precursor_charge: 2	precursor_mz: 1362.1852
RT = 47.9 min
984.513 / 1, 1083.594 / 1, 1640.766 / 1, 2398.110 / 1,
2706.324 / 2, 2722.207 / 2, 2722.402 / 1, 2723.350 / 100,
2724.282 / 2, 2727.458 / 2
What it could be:
* LVIYANYFVPQGQFTDDSGNPHIK	0.60
Measured neutral mass: 2722.356 Da
Fragment ions:
- 984.513: b8
- 1083.594: b9
- 1640.766: y15
- 2398.110: y21
- 2723.350: precursor

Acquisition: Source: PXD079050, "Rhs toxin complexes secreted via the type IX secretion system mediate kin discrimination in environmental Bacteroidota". Organism(s): Chryseobacterium nematophagum. The sample: material: culture supernatant (secreted proteins); genotype: wild type; time: overnight culture; extract: TCA precipitation. Proteins were digested with trypsin. The data come from timsTOF HT.